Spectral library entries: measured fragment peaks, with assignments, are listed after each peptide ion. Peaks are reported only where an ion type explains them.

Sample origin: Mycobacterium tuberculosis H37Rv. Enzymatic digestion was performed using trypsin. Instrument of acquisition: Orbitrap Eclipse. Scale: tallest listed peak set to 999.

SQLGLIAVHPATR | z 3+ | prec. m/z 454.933
110.071,"207" = imm H
143.117,"137" = LG-CO internal
171.112,"80" = LG internal
175.118,"145" = y1
185.129,"46" = IA internal
188.102,"35" = a2
199.071,"95" = b2-NH3
199.180,"67" = LI-CO internal
216.098,"616" = b2
222.632,"54" = y4²⁺
227.175,"35" = LI internal
237.133,"45" = VH internal
284.197,"317" = LGL internal
291.162,"236" = y5²⁺
308.171,"96" = AVH internal
311.170,"32" = b3-H2O
340.695,"42" = y6²⁺
355.234,"187" = GLIA internal
369.177,"55" = b4-NH3
376.214,"148" = y7²⁺
421.254,"32" = IAVH internal
427.228,"76" = y4-NH3
432.756,"247" = y8²⁺
444.257,"999" = y4
489.298,"60" = y9²⁺
517.810,"120" = y10²⁺
574.352,"89" = y11²⁺
581.316,"704" = y5
680.384,"438" = y6
751.421,"867" = y7
864.505,"285" = y8
Match confidence: 99%